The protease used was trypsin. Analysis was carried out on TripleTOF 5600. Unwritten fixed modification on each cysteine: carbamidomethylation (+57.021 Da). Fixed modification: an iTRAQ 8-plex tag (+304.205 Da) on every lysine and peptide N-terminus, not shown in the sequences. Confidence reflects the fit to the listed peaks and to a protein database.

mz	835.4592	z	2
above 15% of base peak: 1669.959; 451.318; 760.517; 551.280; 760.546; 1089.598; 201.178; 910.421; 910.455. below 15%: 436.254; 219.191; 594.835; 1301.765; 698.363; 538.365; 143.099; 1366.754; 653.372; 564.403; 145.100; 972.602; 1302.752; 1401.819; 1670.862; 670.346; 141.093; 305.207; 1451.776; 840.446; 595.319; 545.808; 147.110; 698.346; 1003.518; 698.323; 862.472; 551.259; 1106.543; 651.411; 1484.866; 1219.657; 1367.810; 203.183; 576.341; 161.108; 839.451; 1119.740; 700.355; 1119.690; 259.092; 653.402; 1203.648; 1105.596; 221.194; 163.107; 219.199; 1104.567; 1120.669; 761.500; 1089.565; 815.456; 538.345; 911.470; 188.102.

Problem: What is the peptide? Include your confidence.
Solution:
1. MDFPDPVIK: 99%

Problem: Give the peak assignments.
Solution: 436.254 (b1), 451.318 (y1), 551.280 (b2), 564.403 (y2), 670.346 (a3), 698.346 (b3), 760.517 (y4), 910.421 (b5), 972.602 (y6), 1106.543 (b7), 1119.690 (y7), 1219.657 (b8)

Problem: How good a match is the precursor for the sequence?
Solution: The m/z should be 835.4758 in theory, so the error is -19.9 ppm.

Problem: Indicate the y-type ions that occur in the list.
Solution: y1, y2, y4, y6 and y7.